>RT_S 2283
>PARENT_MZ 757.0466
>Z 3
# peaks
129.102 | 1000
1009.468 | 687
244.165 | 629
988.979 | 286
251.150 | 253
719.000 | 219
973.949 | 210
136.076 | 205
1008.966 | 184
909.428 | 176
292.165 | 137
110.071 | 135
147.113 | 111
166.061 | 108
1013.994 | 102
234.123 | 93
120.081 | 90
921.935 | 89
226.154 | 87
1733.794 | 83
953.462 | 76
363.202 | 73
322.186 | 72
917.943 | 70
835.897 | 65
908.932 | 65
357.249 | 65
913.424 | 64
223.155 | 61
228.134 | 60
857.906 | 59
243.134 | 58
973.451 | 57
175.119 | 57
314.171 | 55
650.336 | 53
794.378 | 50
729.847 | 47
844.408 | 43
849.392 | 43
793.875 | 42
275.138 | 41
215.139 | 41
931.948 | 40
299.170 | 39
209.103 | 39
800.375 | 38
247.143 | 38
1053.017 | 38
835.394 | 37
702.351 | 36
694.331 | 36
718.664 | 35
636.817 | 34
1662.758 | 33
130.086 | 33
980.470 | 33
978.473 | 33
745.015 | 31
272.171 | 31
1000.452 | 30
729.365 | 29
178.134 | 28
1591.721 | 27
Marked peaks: 175.119 = y1, 215.139 = a2, 243.134 = b2, 314.171 = b3, 636.817 = y11(2+), 694.331 = y12(2+), 729.847 = y13(2+), 793.875 = y14(2+), 794.378 = y14(2+) M+1, 849.392 = y15-NH3(2+), 857.906 = y15(2+), 913.424 = y16-NH3(2+), 921.935 = y16(2+), 978.473 = y17(2+), 980.470 = b9-NH3, 1013.994 = y18(2+)
Putative IDs:
#1 IQ[Deamidated]ALQQQADEAEDRAQGLQR	probable
Theoretical neutral mass: 2268.1095 Da; Explained intensity: 12%; Backbone bonds with an ion: 9 of 19; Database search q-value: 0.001; Protein match: Tropomyosin alpha-4 chain (TPM4, P67936); Taxon: Homo sapiens; Measured neutral mass: 2268.118 Da

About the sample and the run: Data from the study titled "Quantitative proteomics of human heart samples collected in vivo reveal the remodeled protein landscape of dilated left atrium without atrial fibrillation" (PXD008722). The sample analysed here came from Homo sapiens. Conditions of this sample: material: right atrium biopsy; clinical group: mitral valve regurgitation; fraction: 1. The protease here was trypsin. Acquired on Q Exactive with HCD.